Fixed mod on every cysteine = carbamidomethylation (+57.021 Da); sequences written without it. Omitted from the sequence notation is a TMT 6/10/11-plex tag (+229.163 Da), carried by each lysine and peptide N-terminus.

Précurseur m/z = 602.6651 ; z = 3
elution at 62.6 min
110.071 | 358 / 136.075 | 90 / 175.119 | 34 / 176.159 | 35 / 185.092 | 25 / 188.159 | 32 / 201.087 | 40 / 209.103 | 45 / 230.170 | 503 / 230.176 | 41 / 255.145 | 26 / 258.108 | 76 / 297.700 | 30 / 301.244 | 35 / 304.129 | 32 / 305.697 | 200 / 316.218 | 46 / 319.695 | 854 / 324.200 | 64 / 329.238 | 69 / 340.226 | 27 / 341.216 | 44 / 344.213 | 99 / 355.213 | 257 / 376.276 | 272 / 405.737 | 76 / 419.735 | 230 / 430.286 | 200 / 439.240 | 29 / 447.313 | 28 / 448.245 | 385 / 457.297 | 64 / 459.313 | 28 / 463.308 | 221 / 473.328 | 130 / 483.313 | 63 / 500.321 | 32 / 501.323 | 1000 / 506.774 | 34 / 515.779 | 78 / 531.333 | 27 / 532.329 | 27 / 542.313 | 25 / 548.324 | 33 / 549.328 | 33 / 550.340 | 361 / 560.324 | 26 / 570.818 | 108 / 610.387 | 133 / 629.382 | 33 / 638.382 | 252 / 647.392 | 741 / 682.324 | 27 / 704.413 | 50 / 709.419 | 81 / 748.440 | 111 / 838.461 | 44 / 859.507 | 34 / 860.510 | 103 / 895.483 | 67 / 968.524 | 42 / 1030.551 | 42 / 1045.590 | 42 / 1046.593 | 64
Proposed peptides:
#1 VTAHAEGYTPSSK [99%]
Chemical formula: C74[13C]8H130N18[15N]2O25
Error: +0.5 ppm
Intensity explained: 81%
Bonds covered: 12 of 12
Precursor neutral mass: 1804.973 Da
Order taken from the database: none
Explained peaks: 501.323: b3; 319.695: b4²⁺; 647.392: y4; 230.170: intact tag; 448.245: b7²⁺; 550.340: y3; 110.071: Imm-H; 376.276: y1; 355.213: b5²⁺; 638.382: b4; 419.735: b6²⁺; 463.308: y2; 430.286: b2; 610.387: a4; 473.328: a3; 748.440: y5; 136.075: Imm-Y; 709.419: b5; 258.108: AEG internal; 329.238: b1; 895.483: b7; 324.200: y4²⁺; 483.313: b3-H2O; 209.103: AH internal; 838.461: b6; 968.524: y7; 201.087: AE internal; 301.244: a1; 629.382: y4-H2O; 439.240: b7-H2O²⁺; 532.329: y3-H2O; 185.092: PS internal

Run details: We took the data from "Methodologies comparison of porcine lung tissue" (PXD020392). The material is from Sus scrofa domesticus. Sample conditions: material: lung tissue; tmt mix: control and hydrogen sulfide inhalation lung samples; fraction: fraction 4. Digestion of the proteins employed trypsin. Which instrument and fragmentation? Orbitrap Fusion Lumos and HCD.